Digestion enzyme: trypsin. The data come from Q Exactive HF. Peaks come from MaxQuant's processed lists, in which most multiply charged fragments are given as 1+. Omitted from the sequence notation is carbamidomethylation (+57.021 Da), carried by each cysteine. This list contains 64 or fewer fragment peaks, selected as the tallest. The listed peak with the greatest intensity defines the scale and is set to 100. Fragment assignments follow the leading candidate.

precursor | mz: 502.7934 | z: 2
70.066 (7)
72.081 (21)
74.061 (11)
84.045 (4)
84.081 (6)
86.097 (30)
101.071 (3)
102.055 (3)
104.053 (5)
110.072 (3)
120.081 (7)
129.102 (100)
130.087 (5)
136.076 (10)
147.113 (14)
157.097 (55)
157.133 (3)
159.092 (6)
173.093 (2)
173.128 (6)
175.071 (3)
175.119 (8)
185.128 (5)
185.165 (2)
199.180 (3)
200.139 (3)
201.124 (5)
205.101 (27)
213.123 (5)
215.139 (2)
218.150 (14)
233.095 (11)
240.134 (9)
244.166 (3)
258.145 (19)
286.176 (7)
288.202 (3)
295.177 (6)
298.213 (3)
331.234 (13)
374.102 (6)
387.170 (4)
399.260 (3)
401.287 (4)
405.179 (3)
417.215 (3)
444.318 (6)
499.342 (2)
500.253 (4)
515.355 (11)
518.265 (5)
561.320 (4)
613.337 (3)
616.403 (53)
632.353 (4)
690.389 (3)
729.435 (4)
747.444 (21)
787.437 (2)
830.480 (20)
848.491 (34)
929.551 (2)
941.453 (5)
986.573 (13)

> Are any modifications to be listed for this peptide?
No, there is none to report.

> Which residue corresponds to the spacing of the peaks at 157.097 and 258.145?
Gap: 101.048 | Match: threonine (T) | Residue mass: 101.048

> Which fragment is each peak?
147.113 y1
218.150 y2
331.234 y3
444.318 y4
515.355 y5
616.403 y6
747.444 y7
848.491 y8
157.097 b2
258.145 b3
787.437 b8
130.087 y1-NH3
200.139 y2-H2O
201.124 y2-NH3
729.435 y7-H2O
830.480 y8-H2O
929.551 y9-H2O
240.134 b3-H2O
129.102 a2
157.133 int. AL-CO
173.093 int. TA
185.128 int. AL
205.101 int. TM-CO
233.095 int. TM
286.176 int. TAL
298.213 int. ALL
399.260 int. TALL
405.179 int. TMTA
417.215 int. MTAL
72.081 immonium V
74.061 immonium T
84.081 immonium K-NH3
86.097 immonium L/I
104.053 immonium M

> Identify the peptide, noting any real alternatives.
GVTMTALLAK, very strong, 99%

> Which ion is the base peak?
The ion at m/z 129.102 is a2, corresponding to the first 2 residues (GV), charge 1+, minus CO.